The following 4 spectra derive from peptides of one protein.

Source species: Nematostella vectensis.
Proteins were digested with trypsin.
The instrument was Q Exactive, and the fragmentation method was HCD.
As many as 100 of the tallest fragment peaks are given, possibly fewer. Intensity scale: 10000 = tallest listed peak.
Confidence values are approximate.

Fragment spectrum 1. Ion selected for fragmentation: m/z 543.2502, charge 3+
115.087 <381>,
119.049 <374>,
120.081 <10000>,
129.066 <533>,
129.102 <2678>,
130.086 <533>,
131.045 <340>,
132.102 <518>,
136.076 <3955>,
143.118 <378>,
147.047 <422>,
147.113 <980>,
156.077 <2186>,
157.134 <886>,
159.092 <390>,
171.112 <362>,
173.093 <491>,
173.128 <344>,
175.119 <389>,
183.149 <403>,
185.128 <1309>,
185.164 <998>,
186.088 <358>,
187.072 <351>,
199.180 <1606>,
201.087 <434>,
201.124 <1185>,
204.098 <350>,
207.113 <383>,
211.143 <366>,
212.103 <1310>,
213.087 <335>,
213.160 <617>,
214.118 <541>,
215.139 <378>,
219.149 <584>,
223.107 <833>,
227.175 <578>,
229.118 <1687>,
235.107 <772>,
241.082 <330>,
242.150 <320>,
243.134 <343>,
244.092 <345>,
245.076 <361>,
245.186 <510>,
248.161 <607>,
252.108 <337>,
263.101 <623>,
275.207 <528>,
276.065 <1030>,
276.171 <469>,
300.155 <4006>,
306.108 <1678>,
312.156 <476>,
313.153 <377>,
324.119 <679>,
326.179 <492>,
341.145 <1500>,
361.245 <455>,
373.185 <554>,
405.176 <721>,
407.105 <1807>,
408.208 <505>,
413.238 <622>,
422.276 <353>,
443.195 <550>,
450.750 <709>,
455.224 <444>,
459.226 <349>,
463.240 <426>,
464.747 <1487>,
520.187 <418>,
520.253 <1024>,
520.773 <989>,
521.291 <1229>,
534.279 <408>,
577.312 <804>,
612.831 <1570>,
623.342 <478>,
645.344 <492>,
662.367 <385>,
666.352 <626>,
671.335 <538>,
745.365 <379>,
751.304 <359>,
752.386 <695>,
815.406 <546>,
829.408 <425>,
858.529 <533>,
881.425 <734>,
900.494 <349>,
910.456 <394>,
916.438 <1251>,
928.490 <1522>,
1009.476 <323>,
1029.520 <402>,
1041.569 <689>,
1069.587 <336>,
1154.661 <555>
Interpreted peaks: 147.113 -> y1+ +K, 248.161 -> y2+ +T, 361.245 -> y3+ +L, 623.342 -> y5+ +DF, 752.386 -> y6+ +E, 881.425 -> y7+ +E, 1009.476 -> y9+ +GA, 276.065 -> b2+ +C[+57.0215]D, 407.105 -> b3+ +M, 520.187 -> b4+ +I, 129.102 -> y1-H2O+, 130.086 -> y1-NH3+, 459.226 -> DMIV internal, 120.081 -> imm F
Assignment: C[+57.0215]DMIVGAEEDFLTK
Reliability: high, 99%

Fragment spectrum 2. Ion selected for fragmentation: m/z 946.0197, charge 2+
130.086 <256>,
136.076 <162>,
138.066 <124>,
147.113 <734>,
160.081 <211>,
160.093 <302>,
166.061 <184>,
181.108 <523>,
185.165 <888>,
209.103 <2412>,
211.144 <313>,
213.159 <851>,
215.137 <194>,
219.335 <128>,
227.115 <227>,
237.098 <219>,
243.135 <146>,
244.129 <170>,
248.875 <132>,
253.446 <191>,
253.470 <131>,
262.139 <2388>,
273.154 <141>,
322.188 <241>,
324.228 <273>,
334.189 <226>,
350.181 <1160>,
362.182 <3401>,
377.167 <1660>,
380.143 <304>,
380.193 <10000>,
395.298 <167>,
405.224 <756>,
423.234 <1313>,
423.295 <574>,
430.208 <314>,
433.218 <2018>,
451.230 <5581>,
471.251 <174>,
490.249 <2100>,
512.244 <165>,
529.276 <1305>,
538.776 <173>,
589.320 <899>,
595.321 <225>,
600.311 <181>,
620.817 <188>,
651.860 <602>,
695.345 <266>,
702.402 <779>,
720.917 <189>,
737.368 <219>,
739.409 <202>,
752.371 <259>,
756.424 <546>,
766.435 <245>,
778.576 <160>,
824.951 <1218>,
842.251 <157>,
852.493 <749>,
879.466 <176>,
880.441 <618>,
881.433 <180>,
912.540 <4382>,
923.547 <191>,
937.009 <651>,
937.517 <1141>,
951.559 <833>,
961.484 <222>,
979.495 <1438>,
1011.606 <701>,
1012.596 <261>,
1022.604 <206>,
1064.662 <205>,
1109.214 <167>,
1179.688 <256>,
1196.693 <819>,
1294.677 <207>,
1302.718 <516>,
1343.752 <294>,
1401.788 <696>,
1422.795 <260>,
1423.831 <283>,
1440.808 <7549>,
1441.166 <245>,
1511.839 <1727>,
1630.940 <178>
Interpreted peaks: 147.113 -> y1+ +K, 262.139 -> y2+ +D, 377.167 -> y3+ +D, 490.249 -> y4+ +I, 589.320 -> y5+ +V, 702.402 -> y6+ +L, 912.540 -> y8+ +PL, 1011.606 -> y9+ +V, 1196.693 -> y11+ +GQ, 1343.752 -> y12+ +F, 1440.808 -> y13+ +P, 1511.839 -> y14+ +A, 756.424 -> y14++, 824.951 -> y15++ +H, 243.135 -> b2+ +EL, 380.193 -> b3+ +H, 451.230 -> b4+ +A, 695.345 -> b6+ +PF, 752.371 -> b7+ +G, 880.441 -> b8+ +Q, 979.495 -> b9+ +V, 538.776 -> b10++ +P, 595.321 -> b11++ +L, 1302.718 -> b12+ +L, 651.860 -> b12++, 1401.788 -> b13+ +V, 130.086 -> y1-NH3+, 244.129 -> y2-H2O+, 1422.795 -> y13-H2O+, 362.182 -> b3-H2O+, 433.218 -> b4-H2O+, 961.484 -> b9-H2O+, 215.137 -> a2+, 423.234 -> a4+, 937.009 -> parent-H2O++, 937.517 -> parent-NH3++, 181.108 -> HA-CO internal, 185.165 -> LV-CO internal, 209.103 -> HA internal, 211.144 -> PL internal, 213.159 -> LV internal, 322.188 -> LHA internal, 324.228 -> PLL internal, 423.295 -> VPLL internal, 430.208 -> PFGQ internal, 529.276 -> PFGQV internal
Assignment: ELHAPFGQVPLLVIDDK
Reliability: high, 99%

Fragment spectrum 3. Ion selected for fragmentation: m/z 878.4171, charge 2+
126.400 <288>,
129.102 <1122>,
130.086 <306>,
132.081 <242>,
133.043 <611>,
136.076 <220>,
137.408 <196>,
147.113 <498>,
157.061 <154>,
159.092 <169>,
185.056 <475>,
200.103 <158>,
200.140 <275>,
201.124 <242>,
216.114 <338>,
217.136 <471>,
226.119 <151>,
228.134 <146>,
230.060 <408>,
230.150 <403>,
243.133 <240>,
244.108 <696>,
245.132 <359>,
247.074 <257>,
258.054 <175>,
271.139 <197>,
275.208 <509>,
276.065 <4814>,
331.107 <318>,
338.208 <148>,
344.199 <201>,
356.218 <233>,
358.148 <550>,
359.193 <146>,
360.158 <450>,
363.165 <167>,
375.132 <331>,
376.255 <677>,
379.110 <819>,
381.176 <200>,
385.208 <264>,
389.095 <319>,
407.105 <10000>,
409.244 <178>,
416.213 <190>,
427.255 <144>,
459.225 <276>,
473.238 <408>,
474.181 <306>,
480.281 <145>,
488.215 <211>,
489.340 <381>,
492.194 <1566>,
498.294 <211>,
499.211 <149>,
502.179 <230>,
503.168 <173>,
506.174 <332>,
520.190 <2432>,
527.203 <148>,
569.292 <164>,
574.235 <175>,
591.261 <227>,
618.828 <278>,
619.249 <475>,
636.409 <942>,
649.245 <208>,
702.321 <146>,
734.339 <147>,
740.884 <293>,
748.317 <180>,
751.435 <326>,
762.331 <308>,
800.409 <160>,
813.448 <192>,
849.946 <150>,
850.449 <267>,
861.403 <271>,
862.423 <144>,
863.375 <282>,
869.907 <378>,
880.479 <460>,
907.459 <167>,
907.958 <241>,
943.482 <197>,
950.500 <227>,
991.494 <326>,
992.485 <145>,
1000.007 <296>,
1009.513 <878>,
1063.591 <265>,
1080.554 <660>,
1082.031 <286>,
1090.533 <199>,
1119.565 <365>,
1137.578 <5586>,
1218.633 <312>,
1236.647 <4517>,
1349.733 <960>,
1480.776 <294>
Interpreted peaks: 147.113 -> y1+ +K, 275.208 -> y2+ +K, 376.255 -> y3+ +T, 489.340 -> y4+ +L, 636.409 -> y5+ +F, 751.435 -> y6+ +D, 880.479 -> y7+ +E, 1009.513 -> y8+ +E, 1080.554 -> y9+ +A, 1137.578 -> y10+ +G, 569.292 -> y10++, 1236.647 -> y11+ +V, 618.828 -> y11++, 1349.733 -> y12+ +I, 1480.776 -> y13+ +M, 740.884 -> y13++, 276.065 -> b2+ +C[+57.0215]D, 407.105 -> b3+ +M, 520.190 -> b4+ +I, 129.102 -> y1-H2O+, 130.086 -> y1-NH3+, 992.485 -> y8-NH3+, 1119.565 -> y10-H2O+, 1218.633 -> y11-H2O+, 258.054 -> b2-H2O+, 389.095 -> b3-H2O+, 502.179 -> b4-H2O+, 133.043 -> a1+, 379.110 -> a3+, 492.194 -> a4+, 869.907 -> parent-NH3++, 217.136 -> MI-CO internal, 228.134 -> VGA internal, 230.150 -> TK internal, 245.132 -> MI internal, 247.074 -> DM internal, 344.199 -> MIV internal, 360.158 -> DMI internal, 459.225 -> DMIV internal
Assignment: C[+57.0215]DMIVGAEEDFLTKK
Reliability: high, 99%

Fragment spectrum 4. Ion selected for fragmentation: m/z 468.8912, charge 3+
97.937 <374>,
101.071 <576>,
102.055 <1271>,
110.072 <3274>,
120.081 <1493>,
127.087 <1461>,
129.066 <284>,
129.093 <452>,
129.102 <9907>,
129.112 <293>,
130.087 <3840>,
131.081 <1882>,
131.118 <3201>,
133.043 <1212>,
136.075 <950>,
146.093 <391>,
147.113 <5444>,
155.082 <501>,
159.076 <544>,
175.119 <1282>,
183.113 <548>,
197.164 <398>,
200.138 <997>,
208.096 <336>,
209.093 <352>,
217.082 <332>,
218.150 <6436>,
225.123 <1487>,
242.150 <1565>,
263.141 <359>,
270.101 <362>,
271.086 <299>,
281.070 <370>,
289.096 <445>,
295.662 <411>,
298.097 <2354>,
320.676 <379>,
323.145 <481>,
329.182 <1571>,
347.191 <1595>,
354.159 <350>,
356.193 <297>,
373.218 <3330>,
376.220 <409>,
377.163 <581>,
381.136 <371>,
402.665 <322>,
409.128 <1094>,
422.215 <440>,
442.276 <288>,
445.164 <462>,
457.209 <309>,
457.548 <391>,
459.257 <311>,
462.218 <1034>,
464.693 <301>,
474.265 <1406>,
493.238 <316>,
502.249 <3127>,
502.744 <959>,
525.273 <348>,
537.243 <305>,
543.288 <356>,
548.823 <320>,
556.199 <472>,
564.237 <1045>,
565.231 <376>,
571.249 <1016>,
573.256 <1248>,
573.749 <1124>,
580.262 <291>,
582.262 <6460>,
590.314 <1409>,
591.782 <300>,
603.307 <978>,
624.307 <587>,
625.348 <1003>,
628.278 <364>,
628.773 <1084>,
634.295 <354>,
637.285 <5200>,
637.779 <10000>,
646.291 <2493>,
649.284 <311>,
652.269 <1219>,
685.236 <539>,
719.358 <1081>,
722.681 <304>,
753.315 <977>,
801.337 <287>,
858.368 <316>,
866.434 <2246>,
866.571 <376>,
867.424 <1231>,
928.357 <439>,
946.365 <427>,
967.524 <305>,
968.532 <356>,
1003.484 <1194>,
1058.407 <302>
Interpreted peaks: 147.113 -> y1+ +K, 218.150 -> y2+ +A, 347.191 -> y3+ +E, 462.218 -> y4+ +D, 590.314 -> y5+ +K, 295.662 -> y5++, 719.358 -> y6+ +E, 866.434 -> y7+ +F, 1003.484 -> y8+ +H, 502.249 -> y8++, 582.262 -> y9++ +C[+57.0215], 646.291 -> y10++ +Q, 242.150 -> b2+ +IQ, 129.102 -> y1-H2O+, 130.087 -> y1-NH3+, 200.138 -> y2-H2O+, 329.182 -> y3-H2O+, 493.238 -> y8-H2O++, 573.256 -> y9-H2O++, 573.749 -> y9-NH3++, 637.285 -> y10-H2O++, 637.779 -> y10-NH3++, 225.123 -> b2-NH3+, 270.101 -> C[+57.0215]H-CO internal, 289.096 -> QC[+57.0215] internal, 298.097 -> C[+57.0215]H internal, 445.164 -> C[+57.0215]HF internal, 101.071 -> imm Q, 102.055 -> imm E, 110.072 -> imm H, 120.081 -> imm F, 133.043 -> imm C(cam)
Assignment: IQC[+57.0215]HFEKDEAK
Reliability: high, 99%

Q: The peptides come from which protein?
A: Glutathione transferase (NEMVEDRAFT_v1g162659, A7RTW9).

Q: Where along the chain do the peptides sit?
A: ELHAPFGQVPLLVIDDK (45-61), CDMIVGAEEDFLTK (91-104), CDMIVGAEEDFLTKK (91-105), IQCHFEKDEAK (106-116).

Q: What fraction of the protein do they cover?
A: 43 of 203 residues; coverage 21%.